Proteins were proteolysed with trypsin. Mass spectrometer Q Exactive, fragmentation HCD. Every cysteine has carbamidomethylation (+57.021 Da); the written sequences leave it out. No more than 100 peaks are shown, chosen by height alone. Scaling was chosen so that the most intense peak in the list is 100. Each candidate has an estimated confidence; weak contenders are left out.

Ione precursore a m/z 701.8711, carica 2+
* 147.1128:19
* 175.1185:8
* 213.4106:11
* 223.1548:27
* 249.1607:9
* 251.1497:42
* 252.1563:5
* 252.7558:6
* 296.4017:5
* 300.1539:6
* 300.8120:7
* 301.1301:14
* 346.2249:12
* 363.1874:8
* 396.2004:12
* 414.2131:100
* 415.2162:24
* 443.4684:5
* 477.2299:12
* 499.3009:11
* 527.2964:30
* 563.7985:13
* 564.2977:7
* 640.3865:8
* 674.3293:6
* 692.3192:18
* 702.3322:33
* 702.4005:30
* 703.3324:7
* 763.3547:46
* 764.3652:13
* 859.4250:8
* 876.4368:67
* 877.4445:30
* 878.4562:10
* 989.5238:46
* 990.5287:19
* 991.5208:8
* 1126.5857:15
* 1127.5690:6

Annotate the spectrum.
y1 +K (147.1128) | y3 +SE (363.1874) | y4 +N (477.2299) | y6 +SQ (692.3192) | y7 +A (763.3547) | y8 +I (876.4368) | y9 +L (989.5238) | y10 +H (1126.5857) | y10++ (563.7985) | b3 +LYH (414.2131) | b4 +L (527.2964) | b5 +I (640.3865) | b3-H2O (396.2004) | a2 (249.1607) | a4 (499.3009) | int. HL-CO (223.1548) | int. HL (251.1497) | int. YH (301.1301) | b3 iso1 (415.2162) | y10++ iso1 (564.2977) | y8 iso1 (877.4445) | y9 iso1 (990.5287)

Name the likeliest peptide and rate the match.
{"LYHLIASQNSEK": "99%"}

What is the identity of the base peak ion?
The ion b3 gives the peak at m/z 414.2131; it corresponds to the first 3 residues (LYH), charge 1+.

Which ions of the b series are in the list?
b3, b4 and b5.

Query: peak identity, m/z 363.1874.
m/z: 363.1874 | Ion: y3 | Description: the last 3 residues (SEK), charge 1+